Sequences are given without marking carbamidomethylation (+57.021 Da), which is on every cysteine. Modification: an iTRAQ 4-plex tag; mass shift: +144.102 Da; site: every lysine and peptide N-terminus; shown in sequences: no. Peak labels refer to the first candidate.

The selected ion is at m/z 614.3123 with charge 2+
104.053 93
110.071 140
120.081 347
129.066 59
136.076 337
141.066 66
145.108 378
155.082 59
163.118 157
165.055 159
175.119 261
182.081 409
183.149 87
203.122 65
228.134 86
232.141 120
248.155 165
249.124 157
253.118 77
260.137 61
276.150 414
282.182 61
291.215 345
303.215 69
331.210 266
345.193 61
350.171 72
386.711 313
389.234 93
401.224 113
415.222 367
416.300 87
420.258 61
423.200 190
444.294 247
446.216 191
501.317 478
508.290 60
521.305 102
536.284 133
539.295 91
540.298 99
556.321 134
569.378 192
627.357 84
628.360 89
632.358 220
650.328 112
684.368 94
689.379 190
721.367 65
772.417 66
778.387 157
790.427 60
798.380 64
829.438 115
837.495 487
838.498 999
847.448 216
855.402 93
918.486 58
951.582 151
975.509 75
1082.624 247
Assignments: immonium M (104.053) | immonium Y (136.076) | cleaved tag (145.108) | y1 (182.081) | b1 (232.141) | y2 (253.118) | a2 (303.215) | b2 (331.210) | internal VIGM (401.224) | a3 (416.300) | b3 (444.294) | b4 (501.317) | b5 (632.358) | b6 (689.379) | b7-H2O (772.417) | b7 (790.427) | b8-H2O (829.438) | b8 (847.448) | b9 (918.486) | b10 (975.509)
Sequence: SVIGMGTGAGAY (confidence 0.99)
PTMs: only the fixed ones; Molecular formula: C50[13C]3H86N13[15N]O17S; Calculated mass: 1226.6087 Da; Precursor error: +1.1 ppm; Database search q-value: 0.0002; Precursor neutral mass: 1226.610 Da; Cleavage: one end was not made by the enzyme; Order taken from the database: none

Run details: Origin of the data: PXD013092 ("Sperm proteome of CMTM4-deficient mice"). Species sampled: Mus musculus. Conditions of this sample: material: sperm; itraq mix: Cmtm4 knockout and wild type. The protease used was trypsin. Acquisition instrument: Q Exactive.